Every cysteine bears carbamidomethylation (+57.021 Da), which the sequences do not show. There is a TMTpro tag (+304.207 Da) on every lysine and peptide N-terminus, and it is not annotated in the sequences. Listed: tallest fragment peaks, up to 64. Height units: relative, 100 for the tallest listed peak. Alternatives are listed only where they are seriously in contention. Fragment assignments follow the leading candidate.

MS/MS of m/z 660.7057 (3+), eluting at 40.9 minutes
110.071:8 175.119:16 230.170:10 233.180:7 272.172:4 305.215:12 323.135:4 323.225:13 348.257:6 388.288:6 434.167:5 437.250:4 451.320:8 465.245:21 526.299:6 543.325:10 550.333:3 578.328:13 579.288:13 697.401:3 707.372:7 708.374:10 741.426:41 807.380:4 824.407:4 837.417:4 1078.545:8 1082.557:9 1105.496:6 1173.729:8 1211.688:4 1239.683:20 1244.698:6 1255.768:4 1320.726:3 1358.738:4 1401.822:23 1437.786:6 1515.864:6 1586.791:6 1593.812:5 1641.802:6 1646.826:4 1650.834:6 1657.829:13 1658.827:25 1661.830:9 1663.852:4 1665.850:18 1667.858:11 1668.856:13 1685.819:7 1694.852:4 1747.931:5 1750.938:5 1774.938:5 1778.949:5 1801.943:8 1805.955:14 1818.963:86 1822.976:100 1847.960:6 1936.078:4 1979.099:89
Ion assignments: 175.12 = y1 +R | 543.33 = y5 | 741.43 = y7 +PT | 1173.73 = y8 +K | 1401.82 = y10 +PM | 1515.86 = y11 +N | 465.25 = b1 +C | 579.29 = b2 +N | 807.38 = b4 +PM | 1239.68 = b5 +K | 1437.79 = b7 +PT | 526.30 = y5-NH3 | 437.25 = a1 | 1211.69 = a5 | 305.22 = intact tag
Potential peptides: {"CNPMKPTPGTLR": 0.99}
Elemental formula: C73[13C]14H148N20[15N]4O23S2
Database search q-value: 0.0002
Protein's organism: Rattus norvegicus
Residues whose order the peaks leave open: P3-M4, P6-T7, P8-L11

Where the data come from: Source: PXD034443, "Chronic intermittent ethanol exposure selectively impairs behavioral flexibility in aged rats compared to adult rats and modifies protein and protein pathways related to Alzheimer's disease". Source organism: Rattus norvegicus. Experimental condition: material: hippocampus; time: aged (70 weeks old at start); tmt mix: ethanol gavage and water gavage rats; fraction: 16. Proteins were digested with trypsin. The mass spectrometer used for acquisition was Q Exactive HF.